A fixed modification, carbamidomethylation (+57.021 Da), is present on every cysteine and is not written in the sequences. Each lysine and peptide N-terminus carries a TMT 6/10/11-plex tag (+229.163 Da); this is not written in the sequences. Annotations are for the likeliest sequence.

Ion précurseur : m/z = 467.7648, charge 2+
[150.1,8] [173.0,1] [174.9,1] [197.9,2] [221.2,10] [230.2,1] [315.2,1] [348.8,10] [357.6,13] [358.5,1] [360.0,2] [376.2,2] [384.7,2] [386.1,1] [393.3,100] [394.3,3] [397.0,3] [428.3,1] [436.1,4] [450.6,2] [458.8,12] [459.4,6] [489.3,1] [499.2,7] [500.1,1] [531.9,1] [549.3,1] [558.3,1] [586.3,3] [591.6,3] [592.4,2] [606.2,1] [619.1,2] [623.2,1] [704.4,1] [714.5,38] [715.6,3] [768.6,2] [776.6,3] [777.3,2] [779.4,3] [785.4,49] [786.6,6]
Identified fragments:
150.1 → y1 +M
221.2 → y2 +A
348.8 → y3 +Q
436.1 → y4 +S
499.2 → b3 +GVL
586.3 → b4 +S
714.5 → b5 +Q
785.4 → b6 +A
458.8 → p-H2O++
500.1 → b3 isotope
715.6 → b5 isotope
786.6 → b6 isotope
Suggested sequence: GVLSQAM
Chance of being right: 98%
Modifications: only the fixed ones; Share of listed intensity explained: 48%; Bonds covered: 4 of 6; Observed mass: 933.515 Da; Cleavage: one end was not made by the enzyme

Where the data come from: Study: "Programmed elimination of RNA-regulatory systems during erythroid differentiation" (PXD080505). Species in the dataset: Homo sapiens and Mus musculus. Experimental condition: material: sorted blood reticulocytes; method: TMT multiplexed, SPS-MS3 with FAIMS; fraction: BPRP fraction 06. The digesting enzyme was trypsin. Which fragmentation method? CID. Low-resolution MS/MS; allow 0.5 m/z on fragment masses.